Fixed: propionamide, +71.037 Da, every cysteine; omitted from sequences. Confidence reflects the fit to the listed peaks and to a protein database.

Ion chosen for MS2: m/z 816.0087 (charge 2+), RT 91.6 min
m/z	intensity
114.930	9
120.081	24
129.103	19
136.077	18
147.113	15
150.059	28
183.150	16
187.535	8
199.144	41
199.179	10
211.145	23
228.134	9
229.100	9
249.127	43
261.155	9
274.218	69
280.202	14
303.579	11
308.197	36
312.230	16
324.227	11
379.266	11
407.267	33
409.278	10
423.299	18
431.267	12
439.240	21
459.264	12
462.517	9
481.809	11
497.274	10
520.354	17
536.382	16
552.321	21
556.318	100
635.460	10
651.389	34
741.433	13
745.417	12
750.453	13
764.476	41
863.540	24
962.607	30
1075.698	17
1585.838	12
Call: VVLPMPILVLPPIVM (very strong)
Precursor error: +3.8 ppm | Bond coverage: 10 of 14 | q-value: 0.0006 | Species: Bos taurus
Fragment assignments:
150.06,y1
249.13,y2
459.26,y4
556.32,y5
199.14,b2
312.23,b3
409.28,b4
750.45,b7
863.54,b8
962.61,b9
1075.70,b10
308.20,int. LPP
324.23,int. PIL
407.27,int. VLPP
423.30,int. PILV
439.24,int. LPMP
536.38,int. PILVL
552.32,int. PMPIL
651.39,int. PMPILV

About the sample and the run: The sample was prepared from Bos taurus. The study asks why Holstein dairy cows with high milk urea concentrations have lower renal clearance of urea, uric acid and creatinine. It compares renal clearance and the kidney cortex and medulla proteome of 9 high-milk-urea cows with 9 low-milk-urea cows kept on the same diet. The sample: strain: German Holstein; material: kidney cortex and medulla; medium: total mixed ration, 15% crude protein. The peptides result from digestion with trypsin. Note that the instrument was Q Exactive HF.